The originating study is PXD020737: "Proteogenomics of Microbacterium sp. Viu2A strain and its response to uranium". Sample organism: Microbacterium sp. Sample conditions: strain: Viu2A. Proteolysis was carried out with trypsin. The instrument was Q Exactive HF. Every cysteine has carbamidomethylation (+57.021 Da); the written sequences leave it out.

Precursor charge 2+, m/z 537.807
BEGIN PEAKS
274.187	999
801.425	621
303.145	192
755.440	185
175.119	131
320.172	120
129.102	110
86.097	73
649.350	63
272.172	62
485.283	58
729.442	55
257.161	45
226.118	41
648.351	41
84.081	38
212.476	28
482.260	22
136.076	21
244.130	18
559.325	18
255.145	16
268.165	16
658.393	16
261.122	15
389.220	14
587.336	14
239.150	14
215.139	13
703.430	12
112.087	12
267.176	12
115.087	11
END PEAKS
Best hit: YRPVAVDVR
Confidence: 0.99
Intensity explained: 78%; Cleavages seen: 7 of 8; Observed mass: 1073.599 Da
Matched peaks: 274.187 -> y(2)+ | 801.425 -> b(7)+ | 303.145 -> b(2)-NH3+ | 755.440 -> y(7)+ | 175.119 -> y(1)+ | 320.172 -> b(2)+ | 257.161 -> y(2)-NH3+ | 482.260 -> internal PVAVD | 136.076 -> immonium Y | 559.325 -> y(5)+ | 268.165 -> internal PVA | 658.393 -> y(6)+ | 389.220 -> y(3)+ | 587.336 -> b(5)+ | 112.087 -> immonium R-NH3